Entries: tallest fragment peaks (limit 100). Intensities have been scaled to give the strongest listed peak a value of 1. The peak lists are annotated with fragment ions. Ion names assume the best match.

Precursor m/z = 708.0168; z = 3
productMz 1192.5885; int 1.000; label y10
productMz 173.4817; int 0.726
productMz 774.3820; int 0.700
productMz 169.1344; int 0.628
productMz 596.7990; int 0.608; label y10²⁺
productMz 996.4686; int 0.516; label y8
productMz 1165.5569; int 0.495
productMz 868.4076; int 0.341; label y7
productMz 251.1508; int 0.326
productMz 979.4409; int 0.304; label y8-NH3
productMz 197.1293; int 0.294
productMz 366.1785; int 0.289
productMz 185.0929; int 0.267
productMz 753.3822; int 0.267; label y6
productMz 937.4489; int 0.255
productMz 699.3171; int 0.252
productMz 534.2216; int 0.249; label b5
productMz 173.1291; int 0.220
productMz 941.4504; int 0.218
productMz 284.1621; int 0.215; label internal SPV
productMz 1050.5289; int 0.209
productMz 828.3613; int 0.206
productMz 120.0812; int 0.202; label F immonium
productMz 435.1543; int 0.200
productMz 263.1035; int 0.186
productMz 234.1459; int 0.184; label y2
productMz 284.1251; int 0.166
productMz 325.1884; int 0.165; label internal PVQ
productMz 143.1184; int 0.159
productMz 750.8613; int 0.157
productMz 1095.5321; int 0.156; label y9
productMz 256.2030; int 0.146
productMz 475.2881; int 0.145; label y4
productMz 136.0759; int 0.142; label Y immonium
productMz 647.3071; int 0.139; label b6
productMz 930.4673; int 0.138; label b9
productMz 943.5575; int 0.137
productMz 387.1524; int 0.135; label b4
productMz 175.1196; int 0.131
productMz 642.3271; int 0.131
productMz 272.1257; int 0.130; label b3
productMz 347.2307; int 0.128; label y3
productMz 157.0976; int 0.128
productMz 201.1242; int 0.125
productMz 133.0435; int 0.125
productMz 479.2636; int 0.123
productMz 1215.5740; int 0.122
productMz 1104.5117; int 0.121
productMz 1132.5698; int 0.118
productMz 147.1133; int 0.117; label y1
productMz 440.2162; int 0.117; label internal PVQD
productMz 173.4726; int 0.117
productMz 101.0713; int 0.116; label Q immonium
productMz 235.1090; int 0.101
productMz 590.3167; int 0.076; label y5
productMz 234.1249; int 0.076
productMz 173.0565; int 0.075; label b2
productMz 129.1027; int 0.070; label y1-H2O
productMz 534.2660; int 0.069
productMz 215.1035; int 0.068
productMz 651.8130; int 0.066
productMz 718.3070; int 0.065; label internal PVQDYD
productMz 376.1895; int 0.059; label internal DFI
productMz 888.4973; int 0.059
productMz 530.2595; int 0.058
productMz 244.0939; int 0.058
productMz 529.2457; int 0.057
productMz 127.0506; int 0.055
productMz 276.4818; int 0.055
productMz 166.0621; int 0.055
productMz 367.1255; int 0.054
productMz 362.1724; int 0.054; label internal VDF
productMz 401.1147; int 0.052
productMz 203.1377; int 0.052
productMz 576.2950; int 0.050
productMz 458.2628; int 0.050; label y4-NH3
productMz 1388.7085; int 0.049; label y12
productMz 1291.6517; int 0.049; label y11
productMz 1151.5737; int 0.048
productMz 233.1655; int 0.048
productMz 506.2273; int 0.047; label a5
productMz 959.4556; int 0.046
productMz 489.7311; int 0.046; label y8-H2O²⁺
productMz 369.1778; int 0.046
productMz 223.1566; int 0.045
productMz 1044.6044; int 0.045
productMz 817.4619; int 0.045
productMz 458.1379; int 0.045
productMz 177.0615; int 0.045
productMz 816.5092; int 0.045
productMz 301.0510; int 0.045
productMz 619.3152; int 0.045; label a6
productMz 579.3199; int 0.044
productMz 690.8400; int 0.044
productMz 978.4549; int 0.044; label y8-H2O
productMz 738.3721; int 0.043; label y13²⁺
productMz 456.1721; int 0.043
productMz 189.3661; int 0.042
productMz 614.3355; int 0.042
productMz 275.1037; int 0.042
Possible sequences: {"GDVDFISPVPVQDYDQLSK": "confident"}
Modifications: none
Formula: C95H144N22O33
Explained intensity: 41%
Measured neutral mass: 2121.029 Da
Order not fixed by the main ion series: G1-D2
Probably co-isolated: LHDLYPFPEER/2 at m/z 708.35, with y1 175.1196, b2 251.1508, b3 366.1785, b4 479.2636, y4 530.2595, b5 642.3271, y6 774.3820, y7 937.4489, y8 1050.5289, y9 1165.5569

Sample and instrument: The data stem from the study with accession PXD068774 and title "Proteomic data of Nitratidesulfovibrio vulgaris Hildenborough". Sample origin: Nitratidesulfovibrio vulgaris str. Hildenborough. Sample conditions: strain: Hildenborough DSM 644; material: whole cell pellet; treatment: no sulfamethoxazole; dose: 0 µM; medium: hydrogen, acetate, sulfate; time: day 31, late stationary phase; extract: tryptic digest of crude extract. The proteins underwent trypsin digestion. Instrument: Orbitrap Fusion, HCD.